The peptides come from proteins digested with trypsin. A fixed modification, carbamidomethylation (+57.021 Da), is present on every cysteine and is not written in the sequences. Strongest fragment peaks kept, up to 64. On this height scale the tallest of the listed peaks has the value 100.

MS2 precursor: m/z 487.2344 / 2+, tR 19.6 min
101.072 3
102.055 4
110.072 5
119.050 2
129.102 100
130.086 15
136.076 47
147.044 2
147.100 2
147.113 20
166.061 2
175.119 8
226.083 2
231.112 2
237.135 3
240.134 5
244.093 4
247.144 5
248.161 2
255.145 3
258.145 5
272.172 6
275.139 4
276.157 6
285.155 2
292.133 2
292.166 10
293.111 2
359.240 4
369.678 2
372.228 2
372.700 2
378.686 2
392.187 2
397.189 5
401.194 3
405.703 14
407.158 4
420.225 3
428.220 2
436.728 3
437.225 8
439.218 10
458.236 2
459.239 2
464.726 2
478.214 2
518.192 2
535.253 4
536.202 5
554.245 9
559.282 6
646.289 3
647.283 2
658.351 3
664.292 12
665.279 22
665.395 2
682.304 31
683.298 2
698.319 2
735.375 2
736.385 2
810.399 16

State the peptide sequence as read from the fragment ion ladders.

With a charge of 2+, the precursor at m/z 487.2344 amounts to 972.454 Da as a neutral molecule.

y series read C-terminus first; origin at water plus a proton (19.018):
y1 147.113: +128.095 = K
y2 276.157: +129.044 = E
y3 439.218: +163.061 = Y
y4 554.245: +115.027 = D
y5 682.304: +128.059 = Q
y6 810.399: +128.095 = K
The whole peptide (MH+) lies 163.06 above the last y ion, matching Y

b ions in order from the N-terminus, measured from a proton (1.007):
b2 292.166: +291.159 = tentatively K + Y, order unknown
b3 420.225: +128.059 = Q
b4 535.253: +115.028 = D
b5 698.319: +163.066 = Y
From the last b ion to the whole peptide (MH+, less water): 257.13 = tentatively A + W, or E + K, or R + T, order unknown

The sequence assigned to this spectrum is YKQDYEK, and its computed mass is 972.455 Da.

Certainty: 0.99
Annotated peaks: 101.072 (Q immonium), 102.055 (E immonium), 129.102 (y1-H2O), 130.086 (y1-NH3), 136.076 (Y immonium), 147.113 (y1), 244.093 (internal QD), 258.145 (y2-H2O), 275.139 (b2-NH3), 276.157 (y2), 292.166 (b2), 293.111 (internal YE), 397.189 (y6-NH3^2+), 405.703 (y6^2+), 407.158 (internal QDY), 420.225 (b3), 439.218 (y3), 535.253 (b4), 536.202 (internal QDYE), 554.245 (y4), 664.292 (y5-H2O), 665.279 (y5-NH3), 682.304 (y5), 698.319 (b5), 810.399 (y6)